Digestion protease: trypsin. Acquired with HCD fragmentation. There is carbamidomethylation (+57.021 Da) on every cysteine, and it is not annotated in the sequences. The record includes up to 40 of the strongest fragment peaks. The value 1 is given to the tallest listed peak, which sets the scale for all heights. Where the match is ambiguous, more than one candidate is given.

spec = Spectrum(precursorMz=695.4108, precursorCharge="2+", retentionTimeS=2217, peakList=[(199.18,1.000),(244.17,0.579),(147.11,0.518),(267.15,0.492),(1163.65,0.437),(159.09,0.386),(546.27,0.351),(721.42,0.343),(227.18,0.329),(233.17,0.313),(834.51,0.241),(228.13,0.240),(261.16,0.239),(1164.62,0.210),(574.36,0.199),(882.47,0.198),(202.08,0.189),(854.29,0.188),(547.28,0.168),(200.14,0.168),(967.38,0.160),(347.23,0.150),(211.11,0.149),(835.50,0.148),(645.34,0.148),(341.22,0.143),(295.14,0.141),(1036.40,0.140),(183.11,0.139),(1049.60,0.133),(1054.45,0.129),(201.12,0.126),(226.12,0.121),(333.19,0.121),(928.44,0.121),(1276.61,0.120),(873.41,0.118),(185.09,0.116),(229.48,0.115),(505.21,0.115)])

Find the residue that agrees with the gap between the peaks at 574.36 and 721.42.
Between the peaks lies a gap of 147.06, matching phenylalanine (F), for which the residue mass is 147.07.

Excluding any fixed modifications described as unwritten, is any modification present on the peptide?
No reportable modification.

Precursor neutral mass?
The neutral mass is 1388.807 Da, from (m/z − 1.00728) × 2.

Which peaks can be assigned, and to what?
m/z 147.11: y1 +K
m/z 347.23: y3 +SL
m/z 574.36: y6 +GGI
m/z 721.42: y7 +F
m/z 834.51: y8 +L
m/z 1049.60: y10 +SQ
m/z 1163.65: y11 +N
m/z 227.18: b2 +LI
m/z 341.22: b3 +N
m/z 199.18: a2
m/z 228.13: GGI internal

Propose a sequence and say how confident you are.
LINSQLFGGISLK
Confidence: confident